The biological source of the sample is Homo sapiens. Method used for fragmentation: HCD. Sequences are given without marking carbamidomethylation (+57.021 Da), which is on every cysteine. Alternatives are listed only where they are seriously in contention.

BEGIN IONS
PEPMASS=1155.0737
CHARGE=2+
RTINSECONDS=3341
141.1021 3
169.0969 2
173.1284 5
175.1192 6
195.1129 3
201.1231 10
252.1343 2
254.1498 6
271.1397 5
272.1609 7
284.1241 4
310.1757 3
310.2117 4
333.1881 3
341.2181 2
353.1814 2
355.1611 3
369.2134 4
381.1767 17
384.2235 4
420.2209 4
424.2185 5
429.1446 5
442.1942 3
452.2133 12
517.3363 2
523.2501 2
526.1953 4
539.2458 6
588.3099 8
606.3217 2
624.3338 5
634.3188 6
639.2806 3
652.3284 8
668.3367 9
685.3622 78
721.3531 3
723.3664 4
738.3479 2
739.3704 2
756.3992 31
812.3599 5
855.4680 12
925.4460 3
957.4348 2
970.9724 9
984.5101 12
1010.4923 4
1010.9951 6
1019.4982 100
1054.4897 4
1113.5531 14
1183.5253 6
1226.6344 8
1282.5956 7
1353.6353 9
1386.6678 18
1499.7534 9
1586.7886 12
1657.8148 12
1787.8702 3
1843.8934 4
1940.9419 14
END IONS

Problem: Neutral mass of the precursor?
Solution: The value is 2308.133 Da, the product of (m/z − 1.00728) and 2.

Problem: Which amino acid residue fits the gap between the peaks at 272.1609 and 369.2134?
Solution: It works out to 97.0525, which fits proline (P) (residue mass 97.0528).

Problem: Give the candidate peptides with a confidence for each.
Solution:
1. SLAPPGEASLCLEEVAPPASGTR | very high

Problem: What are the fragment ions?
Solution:
175.1192 → y1
333.1881 → y3
420.2209 → y4
588.3099 → y6
685.3622 → y7
756.3992 → y8
855.4680 → y9
984.5101 → y10
1113.5531 → y11
1226.6344 → y12
1386.6678 → y13
1499.7534 → y14
1586.7886 → y15
1657.8148 → y16
1843.8934 → y18
1940.9419 → y19
970.9724 → y19^2
1019.4982 → y20^2
201.1231 → b2
272.1609 → b3
369.2134 → b4
652.3284 → b7
723.3664 → b8
668.3367 → y7-17
739.3704 → y8-17
1010.4923 → y20-18^2
254.1498 → b3-18
634.3188 → b7-18
173.1284 → a2
341.2181 → a4
624.3338 → a7
141.1021 → internal-AP-28
169.0969 → internal-AP
195.1129 → internal-PP
252.1343 → internal-PPG
284.1241 → internal-PGE
353.1814 → internal-PPAS
355.1611 → internal-PGEA
381.1767 → internal-PPGE
442.1942 → internal-PGEAS
452.2133 → internal-PPGEA
539.2458 → internal-PPGEAS
1010.9951 → y20-18^2 M+1

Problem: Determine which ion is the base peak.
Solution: m/z 1019.4982: y20^2, the last 20 residues (PPGEASLCLEEVAPPASGTR), charge 2+.

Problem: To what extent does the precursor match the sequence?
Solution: Expected m/z 1155.0757; deviation -1.8 ppm.

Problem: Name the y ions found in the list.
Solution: y1, y3, y4, y6, y7, y8, y9, y10, y11, y12, y13, y14, y15, y16, y18, y19 and y20.